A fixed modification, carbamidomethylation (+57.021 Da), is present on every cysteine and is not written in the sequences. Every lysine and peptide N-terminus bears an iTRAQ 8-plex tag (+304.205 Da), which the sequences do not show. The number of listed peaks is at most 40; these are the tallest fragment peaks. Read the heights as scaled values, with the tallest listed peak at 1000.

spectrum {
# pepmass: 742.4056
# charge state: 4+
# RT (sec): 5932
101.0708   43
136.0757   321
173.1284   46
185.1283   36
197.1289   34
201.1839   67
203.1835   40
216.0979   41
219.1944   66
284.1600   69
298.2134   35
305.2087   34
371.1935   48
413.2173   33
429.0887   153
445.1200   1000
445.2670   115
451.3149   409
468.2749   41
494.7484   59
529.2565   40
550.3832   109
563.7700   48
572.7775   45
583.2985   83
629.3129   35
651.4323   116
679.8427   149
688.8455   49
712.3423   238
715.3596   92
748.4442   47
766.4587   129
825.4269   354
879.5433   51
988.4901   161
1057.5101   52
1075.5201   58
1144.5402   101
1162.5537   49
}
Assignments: {"451.3149": "y1+", "825.4269": "b4+", "136.0757": "Imm-Y", "712.3423": "b3+", "988.4901": "b5+", "766.4587": "y4+", "651.4323": "y3+", "550.3832": "y2+", "1144.5402": "b7-H2O+", "583.2985": "b2+", "1075.5201": "b6+", "1057.5101": "b6-H2O+", "879.5433": "y5+", "1162.5537": "b7+", "748.4442": "y4-H2O+", "101.0708": "Imm-Q", "216.0979": "internal-SQ", "468.2749": "b1+", "185.1283": "internal-AL", "298.2134": "internal-ALL", "305.2087": "cleaved tag"}
Peptide: YDELYSSLTALLAAGSQLDTVK
Match probability: 99%
Other possibilities: none
Chemical formula: C119[13C]14H216N30[15N]2O43
Calculated monoisotopic mass: 2965.6109 Da
Precursor mass error: -5.9 ppm
Matched intensity: 53%
Neutral mass: 2965.593 Da

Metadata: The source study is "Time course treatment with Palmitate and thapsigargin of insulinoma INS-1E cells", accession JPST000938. Material from Rattus rattus was analysed. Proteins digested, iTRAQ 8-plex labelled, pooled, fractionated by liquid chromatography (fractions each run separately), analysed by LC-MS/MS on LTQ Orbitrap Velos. Recorded for this sample: material: INS-1E insulinoma cells; strain: INS-1E. Digestion was done with trypsin. Which instrument and fragmentation? LTQ Orbitrap Velos and HCD.